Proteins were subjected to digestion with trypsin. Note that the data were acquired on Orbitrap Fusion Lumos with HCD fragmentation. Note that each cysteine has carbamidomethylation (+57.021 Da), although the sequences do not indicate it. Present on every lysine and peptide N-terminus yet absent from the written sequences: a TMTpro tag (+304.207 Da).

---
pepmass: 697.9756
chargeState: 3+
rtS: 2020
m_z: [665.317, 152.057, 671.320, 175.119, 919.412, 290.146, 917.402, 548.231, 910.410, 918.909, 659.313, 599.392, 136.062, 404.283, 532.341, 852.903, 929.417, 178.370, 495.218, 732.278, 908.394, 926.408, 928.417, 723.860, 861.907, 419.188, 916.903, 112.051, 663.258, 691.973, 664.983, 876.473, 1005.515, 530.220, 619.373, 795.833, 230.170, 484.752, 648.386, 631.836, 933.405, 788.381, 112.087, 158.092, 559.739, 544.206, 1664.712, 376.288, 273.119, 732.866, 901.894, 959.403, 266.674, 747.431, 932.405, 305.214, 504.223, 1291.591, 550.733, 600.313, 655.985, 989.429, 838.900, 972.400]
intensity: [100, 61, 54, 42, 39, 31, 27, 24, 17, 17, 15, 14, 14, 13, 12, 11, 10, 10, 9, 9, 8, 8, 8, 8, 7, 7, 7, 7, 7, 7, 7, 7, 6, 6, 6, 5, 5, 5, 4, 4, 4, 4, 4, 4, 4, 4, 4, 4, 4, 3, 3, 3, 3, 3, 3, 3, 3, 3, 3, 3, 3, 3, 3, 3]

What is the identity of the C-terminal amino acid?
R, that is, arginine.

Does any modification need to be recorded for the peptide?
Yes, it carries phosphorylation on S9.

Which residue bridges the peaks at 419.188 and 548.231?
Observed 129.043, residue mass 129.043, matched to glutamate (E).

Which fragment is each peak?
175.119 y1; 290.146 y2; 419.188 y3; 548.231 y4; 663.258 y5; 544.206 y8^2; 404.283 b1; 532.341 b2; 619.373 b3; 747.431 b4; 876.473 b5; 1005.515 b6; 631.836 b8^2; 901.894 b12^2; 959.403 b13^2; 158.092 y1-17; 273.119 y2-17; 530.220 y4-18; 732.278 y6-98; 989.429 y8-98; 495.218 y8-98^2; 559.739 y9-98^2; 795.833 y13-98^2; 723.860 b10-98^2; 788.381 b11-98^2; 852.903 b12-98^2; 910.410 b13-98^2; 376.288 a1; 665.317 precursor-98^3; 691.973 precursor-18^3; 112.087 imm(R-17); 305.214 intact tag

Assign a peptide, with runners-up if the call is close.
* VQSQEETRS[+79.9663]DEEDR (95%)

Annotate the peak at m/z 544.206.
Peak at m/z 544.206, assigned y8^2: the last 8 residues (TRSDEEDR), charge 2+.

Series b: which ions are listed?
b1, b2, b3, b4, b5, b6, b8, b12 and b13.